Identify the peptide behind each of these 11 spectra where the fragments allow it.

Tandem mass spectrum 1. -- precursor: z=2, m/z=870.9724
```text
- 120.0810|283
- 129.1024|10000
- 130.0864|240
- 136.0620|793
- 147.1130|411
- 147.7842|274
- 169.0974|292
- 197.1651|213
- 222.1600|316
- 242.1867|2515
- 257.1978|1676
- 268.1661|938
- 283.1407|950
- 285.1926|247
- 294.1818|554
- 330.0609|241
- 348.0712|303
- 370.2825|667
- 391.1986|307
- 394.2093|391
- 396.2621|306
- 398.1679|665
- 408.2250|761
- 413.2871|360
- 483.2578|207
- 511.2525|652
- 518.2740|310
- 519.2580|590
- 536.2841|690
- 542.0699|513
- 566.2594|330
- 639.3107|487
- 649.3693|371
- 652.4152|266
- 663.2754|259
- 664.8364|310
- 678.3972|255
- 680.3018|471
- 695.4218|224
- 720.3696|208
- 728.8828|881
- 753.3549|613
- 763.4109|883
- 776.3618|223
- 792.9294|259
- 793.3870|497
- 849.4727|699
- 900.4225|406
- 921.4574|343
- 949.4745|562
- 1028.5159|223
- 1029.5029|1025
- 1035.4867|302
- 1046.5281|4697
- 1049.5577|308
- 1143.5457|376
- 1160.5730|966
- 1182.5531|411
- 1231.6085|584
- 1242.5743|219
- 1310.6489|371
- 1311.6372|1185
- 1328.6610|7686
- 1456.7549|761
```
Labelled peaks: 120.0810 F immonium | 129.1024 y1-H2O | 130.0864 y1-NH3 | 147.1130 y1 | 169.0974 int. PA | 257.1978 int. KK | 283.1407 int. PAN | 294.1818 y2 | 391.1986 y3-NH3 | 398.1679 int. NPGE | 408.2250 y3 | 511.2525 int. PGENI | 518.2740 y4-H2O | 519.2580 y4-NH3 | 536.2841 y4 | 566.2594 int. PANPGE | 639.3107 int. PGENIQ | 649.3693 y5 | 664.8364 y12++ | 720.3696 y13-NH3++ | 728.8828 y13++ | 763.4109 y6 | 792.9294 y14++ | 949.4745 y8 | 1028.5159 y9-H2O | 1029.5029 y9-NH3 | 1046.5281 y9 | 1143.5457 y10-NH3 | 1160.5730 y10 | 1231.6085 y11 | 1310.6489 y12-H2O | 1311.6372 y12-NH3 | 1328.6610 y12 | 1456.7549 y13
Leading candidate: [Acetyl]-LKKPANPGENIQNFK with an M+1 precursor
Confidence: 0.90
Matched intensity: 75% | Order not shown by the fragments: G8-E9

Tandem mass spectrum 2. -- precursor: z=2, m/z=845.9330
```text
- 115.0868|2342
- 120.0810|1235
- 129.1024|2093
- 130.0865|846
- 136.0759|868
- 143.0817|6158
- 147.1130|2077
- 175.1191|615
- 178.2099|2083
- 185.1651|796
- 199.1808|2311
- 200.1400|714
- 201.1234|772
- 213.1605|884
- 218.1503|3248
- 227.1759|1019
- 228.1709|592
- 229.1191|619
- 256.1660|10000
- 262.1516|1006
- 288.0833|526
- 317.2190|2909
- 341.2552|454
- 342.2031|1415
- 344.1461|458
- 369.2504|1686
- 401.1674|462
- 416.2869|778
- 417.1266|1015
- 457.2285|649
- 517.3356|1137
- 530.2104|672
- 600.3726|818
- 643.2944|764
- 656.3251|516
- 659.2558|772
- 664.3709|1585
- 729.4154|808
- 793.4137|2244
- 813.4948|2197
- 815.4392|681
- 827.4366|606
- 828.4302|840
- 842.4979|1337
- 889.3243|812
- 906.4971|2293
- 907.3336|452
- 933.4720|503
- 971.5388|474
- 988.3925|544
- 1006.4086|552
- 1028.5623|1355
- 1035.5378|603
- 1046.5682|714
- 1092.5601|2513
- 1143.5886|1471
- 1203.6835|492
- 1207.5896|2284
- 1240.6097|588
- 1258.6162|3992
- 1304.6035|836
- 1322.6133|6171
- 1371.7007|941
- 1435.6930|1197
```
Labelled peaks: 129.1024 y1-H2O | 130.0865 y1-NH3 | 147.1130 y1 | 200.1400 y2-H2O | 201.1234 y2-NH3 | 218.1503 y2 | 227.1759 a2 | 288.0833 int. DDG | 317.2190 y3 | 342.2031 int. LID | 344.1461 int. IDD | 401.1674 int. IDDG | 416.2869 y4 | 417.1266 int. DDGE | 457.2285 int. LIDD | 517.3356 y5 | 600.3726 y6-CH4SO | 664.3709 y6 | 729.4154 y7-CH4SO | 793.4137 y7 | 842.4979 y8-CH4SO | 906.4971 y8 | 971.5388 y9-CH4SO | 1028.5623 y10-CH4SO | 1035.5378 y9 | 1092.5601 y10 | 1143.5886 y11-CH4SO | 1207.5896 y11 | 1258.6162 y12-CH4SO | 1304.6035 y12-H2O | 1322.6133 y12 | 1371.7007 y13-CH4SO | 1435.6930 y13
Leading candidate: [Acetyl]-VLIDDGELEM[Oxidation]TVVAK with an M+1 precursor
Confidence: 0.99
Matched intensity: 54% | Order not shown by the fragments: V1-L2

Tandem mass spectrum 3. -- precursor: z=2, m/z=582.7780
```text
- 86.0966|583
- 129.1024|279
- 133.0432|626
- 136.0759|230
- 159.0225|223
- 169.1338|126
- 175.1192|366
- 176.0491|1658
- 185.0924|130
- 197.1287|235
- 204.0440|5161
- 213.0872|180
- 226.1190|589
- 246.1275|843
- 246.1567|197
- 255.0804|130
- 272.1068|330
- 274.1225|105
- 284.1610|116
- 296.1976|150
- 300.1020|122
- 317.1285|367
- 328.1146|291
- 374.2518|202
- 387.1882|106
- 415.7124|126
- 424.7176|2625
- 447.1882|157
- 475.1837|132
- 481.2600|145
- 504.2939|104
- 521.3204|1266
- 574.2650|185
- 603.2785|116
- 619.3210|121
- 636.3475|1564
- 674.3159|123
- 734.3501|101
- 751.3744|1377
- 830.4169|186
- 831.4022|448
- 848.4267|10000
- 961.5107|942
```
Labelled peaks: 86.0966 L/I immonium | 133.0432 C(cam) immonium | 175.1192 y1 | 185.0924 int. PD-CO | 213.0872 int. PD | 246.1567 y2 | 328.1146 int. PDD | 374.2518 y3 | 415.7124 y7-H2O++ | 424.7176 y7++ | 475.1837 int. PDDF | 481.2600 y8++ | 504.2939 y4-NH3 | 521.3204 y4 | 603.2785 int. PDDFK | 619.3210 y5-NH3 | 636.3475 y5 | 674.3159 int. PDDFKA | 734.3501 y6-NH3 | 751.3744 y6 | 830.4169 y7-H2O | 831.4022 y7-NH3 | 848.4267 y7 | 961.5107 y8
Leading candidate: [Acetyl]-C[Carbamidomethyl]IPDDFKAR with an M+1 precursor
Confidence: 0.90
Matched intensity: 66% | Order not shown by the fragments: none

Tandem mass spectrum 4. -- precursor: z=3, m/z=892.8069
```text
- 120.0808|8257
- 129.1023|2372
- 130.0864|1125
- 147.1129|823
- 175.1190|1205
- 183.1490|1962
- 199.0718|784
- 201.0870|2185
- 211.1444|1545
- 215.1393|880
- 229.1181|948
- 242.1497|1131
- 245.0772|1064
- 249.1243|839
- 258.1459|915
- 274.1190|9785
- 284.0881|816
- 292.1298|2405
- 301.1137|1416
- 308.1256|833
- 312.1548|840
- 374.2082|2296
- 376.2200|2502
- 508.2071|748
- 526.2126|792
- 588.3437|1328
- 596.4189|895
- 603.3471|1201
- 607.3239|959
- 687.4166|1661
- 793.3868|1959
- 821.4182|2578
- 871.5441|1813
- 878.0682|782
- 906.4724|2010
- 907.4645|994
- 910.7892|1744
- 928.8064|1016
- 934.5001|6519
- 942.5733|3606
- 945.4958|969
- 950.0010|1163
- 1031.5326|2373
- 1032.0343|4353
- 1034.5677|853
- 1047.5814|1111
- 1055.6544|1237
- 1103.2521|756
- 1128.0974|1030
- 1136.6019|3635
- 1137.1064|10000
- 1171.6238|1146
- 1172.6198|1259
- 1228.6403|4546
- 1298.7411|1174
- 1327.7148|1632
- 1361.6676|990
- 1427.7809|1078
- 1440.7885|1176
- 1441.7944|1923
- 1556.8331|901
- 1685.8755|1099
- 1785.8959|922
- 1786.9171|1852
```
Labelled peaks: 120.0808 F immonium | 175.1190 y1 | 374.2082 int. PIY | 376.2200 a3 | 588.3437 int. PIYIT | 607.3239 y5 | 793.3868 y7 | 821.4182 b14++ | 906.4724 y8 | 907.4645 y8 iso1 | 950.0010 y17++ | 1031.5326 y18++ | 1032.0343 y18++ iso1 | 1034.5677 y9 | 1128.0974 y20-NH3++ | 1136.6019 y20++ | 1137.1064 y20++ iso1 | 1171.6238 y10 | 1172.6198 y10 iso1 | 1228.6403 y11 | 1327.7148 y12 | 1440.7885 y13 | 1441.7944 y13 iso1 | 1785.8959 y16 | 1786.9171 y16 iso1
Leading candidate: [Acetyl]-TFIPIYITEDLVGHKLGEFSPTR with an M+1 precursor
Confidence: 0.99
Matched intensity: 50% | Order not shown by the fragments: T1-I3, P4-I5, T8-D10, G17-E18, F19-T22

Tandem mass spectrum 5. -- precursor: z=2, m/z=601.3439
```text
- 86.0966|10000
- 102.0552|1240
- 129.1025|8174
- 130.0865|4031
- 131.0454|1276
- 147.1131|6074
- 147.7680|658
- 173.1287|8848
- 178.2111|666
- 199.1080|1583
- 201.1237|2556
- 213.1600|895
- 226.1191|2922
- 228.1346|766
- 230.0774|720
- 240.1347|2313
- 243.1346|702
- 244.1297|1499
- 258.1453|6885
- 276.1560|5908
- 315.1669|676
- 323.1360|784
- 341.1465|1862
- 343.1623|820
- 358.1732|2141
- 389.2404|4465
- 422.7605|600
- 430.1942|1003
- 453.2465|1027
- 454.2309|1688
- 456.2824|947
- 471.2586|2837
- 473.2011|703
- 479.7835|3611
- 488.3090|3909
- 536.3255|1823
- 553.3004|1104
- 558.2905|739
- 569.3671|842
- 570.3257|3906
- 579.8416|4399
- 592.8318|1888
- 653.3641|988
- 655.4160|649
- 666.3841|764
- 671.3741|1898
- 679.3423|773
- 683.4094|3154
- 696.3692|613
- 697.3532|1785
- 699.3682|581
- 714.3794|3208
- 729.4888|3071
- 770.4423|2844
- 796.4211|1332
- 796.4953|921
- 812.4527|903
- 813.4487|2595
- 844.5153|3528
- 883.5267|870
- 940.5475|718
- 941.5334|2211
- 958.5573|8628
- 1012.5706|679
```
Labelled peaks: 86.0966 L/I immonium | 102.0552 a1 | 129.1025 y1-H2O | 130.0865 y1-NH3 | 147.1131 y1 | 213.1600 int. IV | 228.1346 int. IN | 230.0774 int. ND | 243.1346 b2 | 244.1297 int. DK | 258.1453 y2-H2O | 276.1560 y2 | 343.1623 int. IND | 358.1732 int. NDK | 389.2404 y3 | 422.7605 y7++ | 456.2824 int. DKIV | 471.2586 int. INDK | 479.7835 y8++ | 488.3090 y4 | 536.3255 y9++ | 729.4888 y6 | 812.4527 b7 | 813.4487 b7 iso1 | 844.5153 y7 | 940.5475 y8-H2O | 941.5334 y8-NH3 | 958.5573 y8
Leading candidate: [Acetyl]-SINDKIVIEK with an M+1 precursor
Confidence: 0.90
Matched intensity: 59% | Order not shown by the fragments: K5-I6

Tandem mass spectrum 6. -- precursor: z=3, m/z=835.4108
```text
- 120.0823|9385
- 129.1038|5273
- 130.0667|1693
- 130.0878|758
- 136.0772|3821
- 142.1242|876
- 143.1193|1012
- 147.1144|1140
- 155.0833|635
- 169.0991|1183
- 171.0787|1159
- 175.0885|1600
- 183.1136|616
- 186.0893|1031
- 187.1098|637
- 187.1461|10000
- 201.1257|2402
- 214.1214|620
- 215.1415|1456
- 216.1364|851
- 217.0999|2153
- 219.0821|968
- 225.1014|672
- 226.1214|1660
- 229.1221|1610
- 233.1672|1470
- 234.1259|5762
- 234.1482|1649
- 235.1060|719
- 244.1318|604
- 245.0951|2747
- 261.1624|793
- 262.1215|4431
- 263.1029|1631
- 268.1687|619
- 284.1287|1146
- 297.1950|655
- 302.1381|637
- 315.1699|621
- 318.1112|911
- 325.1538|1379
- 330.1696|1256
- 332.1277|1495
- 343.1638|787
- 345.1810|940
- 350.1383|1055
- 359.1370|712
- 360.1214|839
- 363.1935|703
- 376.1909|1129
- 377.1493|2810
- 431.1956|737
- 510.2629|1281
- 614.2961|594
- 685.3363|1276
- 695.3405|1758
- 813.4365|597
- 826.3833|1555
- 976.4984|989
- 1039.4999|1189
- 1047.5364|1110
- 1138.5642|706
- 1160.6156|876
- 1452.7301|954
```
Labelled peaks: no assignments
Leading candidate: no peptide assigned

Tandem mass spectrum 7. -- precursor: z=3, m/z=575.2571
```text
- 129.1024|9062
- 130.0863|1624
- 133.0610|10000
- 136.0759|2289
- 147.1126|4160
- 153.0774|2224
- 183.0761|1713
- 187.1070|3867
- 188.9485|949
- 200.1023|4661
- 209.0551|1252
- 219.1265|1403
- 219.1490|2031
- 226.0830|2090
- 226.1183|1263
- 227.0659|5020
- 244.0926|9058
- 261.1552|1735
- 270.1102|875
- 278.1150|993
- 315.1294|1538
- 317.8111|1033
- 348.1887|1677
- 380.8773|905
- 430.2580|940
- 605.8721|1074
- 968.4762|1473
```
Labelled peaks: no assignments
Leading candidate: no reliable match

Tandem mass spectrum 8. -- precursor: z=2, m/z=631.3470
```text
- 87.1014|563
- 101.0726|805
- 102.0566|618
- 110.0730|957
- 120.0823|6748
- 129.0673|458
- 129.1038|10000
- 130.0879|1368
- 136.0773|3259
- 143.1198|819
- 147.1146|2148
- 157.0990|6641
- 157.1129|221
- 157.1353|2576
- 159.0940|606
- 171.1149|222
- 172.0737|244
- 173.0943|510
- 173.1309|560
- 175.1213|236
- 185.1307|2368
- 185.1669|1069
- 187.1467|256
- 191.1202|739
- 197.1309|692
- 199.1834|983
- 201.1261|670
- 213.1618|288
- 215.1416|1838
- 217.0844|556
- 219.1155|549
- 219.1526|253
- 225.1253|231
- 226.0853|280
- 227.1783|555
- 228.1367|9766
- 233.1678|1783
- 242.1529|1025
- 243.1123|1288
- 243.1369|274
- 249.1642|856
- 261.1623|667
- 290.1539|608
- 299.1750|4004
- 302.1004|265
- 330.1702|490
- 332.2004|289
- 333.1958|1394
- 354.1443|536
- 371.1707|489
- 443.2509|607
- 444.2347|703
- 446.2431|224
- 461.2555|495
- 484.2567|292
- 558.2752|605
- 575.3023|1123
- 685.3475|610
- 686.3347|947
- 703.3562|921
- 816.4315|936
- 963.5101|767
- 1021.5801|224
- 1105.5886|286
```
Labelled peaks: 101.0726 Q immonium | 120.0823 F immonium | 129.1038 y1-H2O | 130.0879 y1-NH3 | 147.1146 y1 | 159.0940 W immonium | 290.1539 int. AAF | 332.2004 int. AFI | 333.1958 y2 | 371.1707 int. QNQ | 443.2509 y3-H2O | 444.2347 y3-NH3 | 461.2555 y3 | 484.2567 int. IQNQ | 558.2752 y4-NH3 | 575.3023 y4 | 686.3347 y5-NH3 | 703.3562 y5 | 816.4315 y6 | 963.5101 y7 | 1105.5886 y9
Leading candidate: [Acetyl]-IAAFIQNQWK with an M+1 precursor
Confidence: 0.99
Matched intensity: 39% | Order not shown by the fragments: none

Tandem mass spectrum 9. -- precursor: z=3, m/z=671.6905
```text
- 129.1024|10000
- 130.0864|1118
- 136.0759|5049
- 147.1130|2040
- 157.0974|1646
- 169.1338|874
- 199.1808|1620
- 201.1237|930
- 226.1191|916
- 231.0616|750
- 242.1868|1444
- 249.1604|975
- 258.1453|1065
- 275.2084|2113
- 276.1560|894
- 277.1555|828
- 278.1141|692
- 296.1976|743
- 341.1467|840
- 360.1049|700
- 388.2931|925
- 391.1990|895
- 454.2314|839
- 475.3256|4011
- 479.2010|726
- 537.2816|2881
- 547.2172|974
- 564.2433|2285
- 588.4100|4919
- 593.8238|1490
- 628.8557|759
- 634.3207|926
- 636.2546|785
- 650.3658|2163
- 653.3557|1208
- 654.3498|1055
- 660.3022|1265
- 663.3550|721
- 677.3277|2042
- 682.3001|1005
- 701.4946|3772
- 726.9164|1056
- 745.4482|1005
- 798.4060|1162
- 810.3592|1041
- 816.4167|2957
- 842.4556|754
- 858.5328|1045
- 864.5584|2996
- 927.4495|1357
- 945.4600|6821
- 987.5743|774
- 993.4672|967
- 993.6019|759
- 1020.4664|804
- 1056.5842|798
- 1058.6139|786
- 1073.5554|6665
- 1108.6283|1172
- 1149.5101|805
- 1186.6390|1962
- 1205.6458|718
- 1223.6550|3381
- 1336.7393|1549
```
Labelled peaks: 129.1024 y1-H2O | 130.0864 y1-NH3 | 136.0759 Y immonium | 147.1130 y1 | 201.1237 int. IS | 231.0616 int. DD | 242.1868 int. IK | 249.1604 int. YI-CO | 258.1453 a2 | 275.2084 y2 | 277.1555 int. YI | 360.1049 int. DDE | 388.2931 y3 | 475.3256 y4 | 588.4100 y5 | 701.4946 y6 | 864.5584 y7 | 993.6019 y8 | 1108.6283 y9 | 1205.6458 y10-H2O | 1223.6550 y10 | 1336.7393 y11
Leading candidate: [Acetyl]-DKN[Deamidated]YIIDDEYLISIKK
Confidence: 0.90
Matched intensity: 46% | Order not shown by the fragments: D1-I5

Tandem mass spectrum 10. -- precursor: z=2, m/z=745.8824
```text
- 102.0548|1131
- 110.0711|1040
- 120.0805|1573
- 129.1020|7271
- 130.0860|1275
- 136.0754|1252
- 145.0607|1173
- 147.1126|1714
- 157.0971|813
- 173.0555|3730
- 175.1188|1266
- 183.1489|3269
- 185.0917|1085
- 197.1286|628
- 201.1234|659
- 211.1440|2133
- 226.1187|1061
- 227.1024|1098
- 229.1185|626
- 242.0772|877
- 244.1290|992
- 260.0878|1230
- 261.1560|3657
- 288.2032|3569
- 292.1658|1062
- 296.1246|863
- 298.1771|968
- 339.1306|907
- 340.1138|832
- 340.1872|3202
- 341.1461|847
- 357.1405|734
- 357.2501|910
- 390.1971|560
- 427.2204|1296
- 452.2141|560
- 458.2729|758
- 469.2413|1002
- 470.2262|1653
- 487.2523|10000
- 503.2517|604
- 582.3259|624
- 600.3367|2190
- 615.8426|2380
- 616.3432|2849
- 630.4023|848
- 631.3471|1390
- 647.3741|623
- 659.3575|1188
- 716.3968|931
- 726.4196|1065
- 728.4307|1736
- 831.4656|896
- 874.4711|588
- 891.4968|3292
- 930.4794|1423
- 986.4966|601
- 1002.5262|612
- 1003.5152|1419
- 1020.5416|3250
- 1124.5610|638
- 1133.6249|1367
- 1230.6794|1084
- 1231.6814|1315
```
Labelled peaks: 102.0548 E immonium | 129.1020 y1-H2O | 130.0860 y1-NH3 | 136.0754 Y immonium | 147.1126 y1 | 157.0971 int. SP-CO | 183.1489 int. PL-CO | 185.0917 int. SP | 211.1440 int. PL | 227.1024 int. PE | 244.1290 y2-NH3 | 261.1560 y2 | 292.1658 int. YK | 298.1771 int. SPL | 340.1872 int. PLE | 341.1461 int. PEN | 390.1971 y3 | 427.2204 int. SPLE | 469.2413 y4-H2O | 470.2262 y4-NH3 | 487.2523 y4 | 503.2517 int. PLEY | 582.3259 y5-H2O | 600.3367 y5 | 615.8426 y10++ | 616.3432 y10++ iso1 | 631.3471 int. PLEYK | 659.3575 y11++ | 728.4307 y6 | 874.4711 y7-NH3 | 891.4968 y7 | 1002.5262 b8 | 1003.5152 y8-NH3 | 1020.5416 y8 | 1133.6249 y9 | 1230.6794 y10 | 1231.6814 y10 iso1
Leading candidate: [Acetyl]-ESPLEYKLPENK with an M+2 precursor
Confidence: 0.90
Matched intensity: 71% | Order not shown by the fragments: none

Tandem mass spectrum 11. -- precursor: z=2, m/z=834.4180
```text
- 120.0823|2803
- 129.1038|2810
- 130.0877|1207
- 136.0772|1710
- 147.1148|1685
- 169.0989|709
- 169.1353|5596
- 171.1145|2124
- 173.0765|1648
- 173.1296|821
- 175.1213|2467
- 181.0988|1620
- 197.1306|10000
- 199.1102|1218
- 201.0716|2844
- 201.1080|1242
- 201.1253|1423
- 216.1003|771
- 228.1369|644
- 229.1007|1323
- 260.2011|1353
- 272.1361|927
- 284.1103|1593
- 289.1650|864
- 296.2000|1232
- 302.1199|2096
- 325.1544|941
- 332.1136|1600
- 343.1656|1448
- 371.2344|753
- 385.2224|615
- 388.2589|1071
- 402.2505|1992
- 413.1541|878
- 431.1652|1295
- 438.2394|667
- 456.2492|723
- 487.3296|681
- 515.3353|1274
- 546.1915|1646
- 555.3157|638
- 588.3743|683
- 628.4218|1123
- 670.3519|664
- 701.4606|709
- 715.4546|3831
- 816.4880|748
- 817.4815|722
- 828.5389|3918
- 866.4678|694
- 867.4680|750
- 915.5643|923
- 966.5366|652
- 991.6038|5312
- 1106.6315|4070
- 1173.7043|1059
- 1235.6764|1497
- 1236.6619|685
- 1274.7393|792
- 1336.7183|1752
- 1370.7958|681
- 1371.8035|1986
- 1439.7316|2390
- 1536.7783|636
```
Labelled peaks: 136.0772 Y immonium | 175.1213 y1 | 385.2224 y3-NH3 | 402.2505 y3 | 515.3353 y4 | 628.4218 y5 | 715.4546 y6 | 828.5389 y7
Leading candidate: [Acetyl]-TGIY[Phospho]GPEISLINLR
Confidence: 0.45
Other possibilities: [Acetyl]-T[Phospho]GIYGPEISLINLR (0.45)
The peaks do not settle the modification site.

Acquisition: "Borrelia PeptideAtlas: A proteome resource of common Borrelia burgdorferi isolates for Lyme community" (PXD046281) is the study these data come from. Species sampled: Borreliella burgdorferi.